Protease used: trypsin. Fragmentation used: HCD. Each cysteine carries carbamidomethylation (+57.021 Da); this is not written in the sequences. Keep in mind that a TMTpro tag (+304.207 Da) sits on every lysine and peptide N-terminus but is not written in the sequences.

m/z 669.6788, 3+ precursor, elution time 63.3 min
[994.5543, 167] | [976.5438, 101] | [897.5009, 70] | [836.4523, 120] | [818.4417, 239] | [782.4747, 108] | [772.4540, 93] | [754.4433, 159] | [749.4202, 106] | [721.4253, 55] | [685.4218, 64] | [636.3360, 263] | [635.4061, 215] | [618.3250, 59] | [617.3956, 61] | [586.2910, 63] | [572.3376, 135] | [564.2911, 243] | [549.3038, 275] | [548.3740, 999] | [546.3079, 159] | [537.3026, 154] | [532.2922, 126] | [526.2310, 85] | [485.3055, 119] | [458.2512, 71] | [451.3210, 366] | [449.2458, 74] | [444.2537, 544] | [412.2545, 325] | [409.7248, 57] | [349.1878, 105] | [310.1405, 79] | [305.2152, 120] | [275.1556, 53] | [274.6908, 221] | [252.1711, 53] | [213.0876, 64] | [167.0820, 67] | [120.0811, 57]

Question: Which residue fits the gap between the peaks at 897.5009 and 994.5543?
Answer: They sit 97.0534 apart, and that matches proline (P) (residue mass 97.0528).

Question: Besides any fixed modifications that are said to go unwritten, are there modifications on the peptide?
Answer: Yes. Mods: oxidation on M2 and phosphorylation on S5.

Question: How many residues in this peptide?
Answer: A total of 12 residues.

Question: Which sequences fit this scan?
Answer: PM[Oxidation]SIS[Phospho]PPDFSPK (prob. 0.98)

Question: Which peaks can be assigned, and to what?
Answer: y1 = 451.3210, y2 = 548.3740, y2++ = 274.6908, y3 = 635.4061, y4 = 782.4747, y5 = 897.5009, y6 = 994.5543, y7++ = 546.3079, b2 = 549.3038, b3 = 636.3360, b4 = 749.4202, y3-H2O = 617.3956, y6-H2O = 976.5438, y7-H2O++ = 537.3026, b2-CH4SO = 485.3055, b3-CH4SO = 572.3376, b3-H2O = 618.3250, b4-CH4SO = 685.4218, b5-H3PO4 = 818.4417, a4 = 721.4253, internal PD = 213.0876, internal PPD = 310.1405, imm. F = 120.0811, whole tag = 305.2152